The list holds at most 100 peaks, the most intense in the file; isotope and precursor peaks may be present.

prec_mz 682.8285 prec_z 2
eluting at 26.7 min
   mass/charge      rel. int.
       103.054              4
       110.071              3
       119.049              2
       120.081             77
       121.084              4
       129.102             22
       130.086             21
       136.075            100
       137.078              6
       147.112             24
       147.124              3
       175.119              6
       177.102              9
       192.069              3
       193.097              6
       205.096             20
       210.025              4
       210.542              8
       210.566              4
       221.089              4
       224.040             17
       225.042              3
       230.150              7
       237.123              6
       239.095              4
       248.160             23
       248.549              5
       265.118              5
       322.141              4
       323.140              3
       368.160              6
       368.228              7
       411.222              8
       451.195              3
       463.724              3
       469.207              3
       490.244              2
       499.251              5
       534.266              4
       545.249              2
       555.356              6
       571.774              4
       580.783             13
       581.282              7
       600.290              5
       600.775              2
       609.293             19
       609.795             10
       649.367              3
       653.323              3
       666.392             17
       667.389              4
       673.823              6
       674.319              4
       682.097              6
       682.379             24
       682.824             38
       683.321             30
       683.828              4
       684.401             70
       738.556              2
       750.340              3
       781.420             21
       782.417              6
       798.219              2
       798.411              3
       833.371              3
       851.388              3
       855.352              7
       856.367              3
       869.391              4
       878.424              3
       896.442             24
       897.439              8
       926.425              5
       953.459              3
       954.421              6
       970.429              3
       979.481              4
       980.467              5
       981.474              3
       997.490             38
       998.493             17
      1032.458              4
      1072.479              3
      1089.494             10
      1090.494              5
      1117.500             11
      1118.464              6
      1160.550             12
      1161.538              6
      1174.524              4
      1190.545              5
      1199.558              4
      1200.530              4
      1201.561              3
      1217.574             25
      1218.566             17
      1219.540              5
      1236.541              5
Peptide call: FGYTDDRVYTK [99%]
Modifications: none
Calculated mass: 1363.6408 Da
Share of listed intensity explained: 72%
Bonds covered: 10 of 10
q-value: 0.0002
Neutral mass: 1363.642 Da
Residues the ladder does not order: none
Assigned peaks:
136.075 → imm(Y)
120.081 → imm(F)
682.824 → parent++
997.490 → y8+
683.321 → parent++ M+1
1217.574 → y10+
896.442 → y7+
147.112 → y1+
248.160 → y2+
129.102 → y1-H2O+
781.420 → y6+
130.086 → y1-NH3+
205.096 → b2+
609.293 → y10++
666.392 → y5+
998.493 → y8+ M+1
580.783 → y9++
1160.550 → y9+
1117.500 → b9+
609.795 → y10++ M+1
1089.494 → a9+
177.102 → a2+
897.439 → y7+ M+1
411.222 → y3+
230.150 → y2-H2O+
581.282 → y9++ M+1
855.352 → b7+
954.421 → b8+
782.417 → y6+ M+1
137.078 → imm(Y) M+1
673.823 → parent-H2O++
368.160 → b3+
193.097 → internal GY-CO
237.123 → internal YT-CO
1090.494 → a9+ M+1
499.251 → y8++
980.467 → y8-NH3+
600.290 → y10-H2O++
265.118 → internal YT
1200.530 → b10-H2O+
674.319 → parent-H2O++ M+1
683.828 → parent++ M+2
221.089 → internal GY
121.084 → imm(F) M+1
979.481 → y8-H2O+
322.141 → internal GYT
571.774 → y9-H2O++
1199.558 → y10-H2O+
534.266 → internal DRVY
469.207 → b4+
878.424 → y7-H2O+
451.195 → b4-H2O+
649.367 → y5-NH3+
981.474 → y8-NH3+ M+1
600.775 → b10-H2O++
490.244 → y8-H2O++

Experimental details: Enzymatic digestion was performed using trypsin. The data come from Q Exactive HF.